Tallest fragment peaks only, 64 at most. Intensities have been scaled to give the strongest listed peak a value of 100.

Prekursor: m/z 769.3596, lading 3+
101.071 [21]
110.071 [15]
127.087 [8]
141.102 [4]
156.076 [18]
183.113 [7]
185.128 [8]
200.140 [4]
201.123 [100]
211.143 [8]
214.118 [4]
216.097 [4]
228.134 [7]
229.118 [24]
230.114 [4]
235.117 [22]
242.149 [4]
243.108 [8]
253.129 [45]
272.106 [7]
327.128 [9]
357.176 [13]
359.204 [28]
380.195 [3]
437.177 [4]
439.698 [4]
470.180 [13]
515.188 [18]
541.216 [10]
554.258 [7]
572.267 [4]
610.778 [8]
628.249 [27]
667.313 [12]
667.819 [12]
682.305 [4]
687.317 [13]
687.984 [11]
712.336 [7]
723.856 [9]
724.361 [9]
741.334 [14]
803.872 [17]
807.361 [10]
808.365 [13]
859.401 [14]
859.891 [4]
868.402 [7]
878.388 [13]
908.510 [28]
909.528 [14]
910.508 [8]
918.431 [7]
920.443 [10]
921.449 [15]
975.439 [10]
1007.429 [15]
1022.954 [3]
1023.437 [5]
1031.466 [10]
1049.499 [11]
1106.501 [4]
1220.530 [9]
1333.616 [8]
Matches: {"DIQNTQC[+57.0215]LLNVEHLSAGC[+57.0215]PH": "99%"}
Modifications: carbamidomethylation on C7 and carbamidomethylation on C18; Formula: C95H152N30O33S2; Error: -0.4 ppm; Species: Homo sapiens; Precursor neutral mass: 2305.057 Da; Order not shown by the fragments: D1-I2, G17-C18
Identified fragments:
imm Q: 101.071
imm H: 110.071
y1: 156.076
internal LN-CO: 200.140
a2: 201.123
internal NV: 214.118
internal NT: 216.097
internal LN: 228.134
b2: 229.118
internal TQ: 230.114
y2-H2O: 235.117
internal IQ: 242.149
internal QN: 243.108
y2: 253.129
b3: 357.176
internal EHL: 380.195
y8++: 439.698
y4: 470.180
y5: 541.216
b5-H2O: 554.258
b5: 572.267
y11++: 610.778
y6: 628.249
y12++: 667.313
y12++ iso1: 667.819
b6-H2O: 682.305
y13++: 723.856
y13++ iso1: 724.361
y7: 741.334
y14++: 803.872
y15-NH3++: 859.401
y8: 878.388
y16++: 918.431
y17++: 975.439
y9: 1007.429
y10: 1106.501
y11: 1220.530
y12: 1333.616

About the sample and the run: The sample material stems from Homo sapiens. Peptides were fragmented with HCD.